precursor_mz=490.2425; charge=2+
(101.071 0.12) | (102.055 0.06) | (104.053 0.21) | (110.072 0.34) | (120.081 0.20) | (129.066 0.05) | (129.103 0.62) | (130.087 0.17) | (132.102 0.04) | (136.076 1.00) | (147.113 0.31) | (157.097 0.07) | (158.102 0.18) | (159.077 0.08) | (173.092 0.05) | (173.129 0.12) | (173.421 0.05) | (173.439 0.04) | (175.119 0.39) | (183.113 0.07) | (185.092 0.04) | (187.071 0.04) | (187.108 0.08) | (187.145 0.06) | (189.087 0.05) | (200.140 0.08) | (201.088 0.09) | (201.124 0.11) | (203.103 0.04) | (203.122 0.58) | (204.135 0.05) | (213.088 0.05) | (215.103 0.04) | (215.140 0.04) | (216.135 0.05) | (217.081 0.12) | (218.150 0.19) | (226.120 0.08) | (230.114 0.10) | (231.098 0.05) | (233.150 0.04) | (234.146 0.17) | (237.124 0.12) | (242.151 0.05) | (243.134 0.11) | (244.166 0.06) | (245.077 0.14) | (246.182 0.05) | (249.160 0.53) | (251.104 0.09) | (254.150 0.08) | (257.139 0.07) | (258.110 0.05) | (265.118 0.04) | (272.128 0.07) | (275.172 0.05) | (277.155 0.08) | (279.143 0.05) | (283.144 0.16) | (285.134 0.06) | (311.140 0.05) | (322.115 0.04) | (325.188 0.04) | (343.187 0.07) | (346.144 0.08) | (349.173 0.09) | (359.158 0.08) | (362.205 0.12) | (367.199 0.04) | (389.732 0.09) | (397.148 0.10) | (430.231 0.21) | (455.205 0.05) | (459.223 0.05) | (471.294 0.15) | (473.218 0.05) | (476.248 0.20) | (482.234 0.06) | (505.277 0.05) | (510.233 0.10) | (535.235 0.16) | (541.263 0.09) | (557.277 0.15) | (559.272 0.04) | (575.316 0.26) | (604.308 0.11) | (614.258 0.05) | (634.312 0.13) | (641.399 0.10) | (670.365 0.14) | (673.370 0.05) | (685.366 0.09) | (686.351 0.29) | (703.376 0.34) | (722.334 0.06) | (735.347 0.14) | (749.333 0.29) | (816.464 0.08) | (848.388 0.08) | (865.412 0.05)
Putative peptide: GVTYEPDAK - very high, 99%
Mods: none | Molecular formula: C43H66N10O16 | Precursor mass error: +4.7 ppm | Backbone bonds with an ion: 6 of 8 | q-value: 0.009 | Measured neutral mass: 978.470 Da
Fragment matches: 102.06 imm E, 129.10 a2, 130.09 y1-17, 136.08 imm Y, 147.11 y1, 157.10 b2, 200.14 y2-18, 201.12 y2-17, 218.15 y2, 430.23 y4, 541.26 y5-18, 559.27 y5, 722.33 y6
Another precursor seems to contribute: DSHGIPQVK (2+), giving 246.18 y2, 397.15 b4, 471.29 y4, 510.23 b5, 641.40 y6, 735.35 b7

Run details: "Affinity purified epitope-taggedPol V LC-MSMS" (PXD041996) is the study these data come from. The sample was taken from Arabidopsis thaliana. Sample conditions: strain: T87 cell line; material: cultured cells; genotype: stably expressing 3xFLAG-10xHis-NRPE1 and GFP; extract: anti-FLAG affinity purified Pol V complex; medium: JPL3 medium. Digestion of the proteins employed trypsin. MS instrument: Q Exactive | fragmentation: HCD.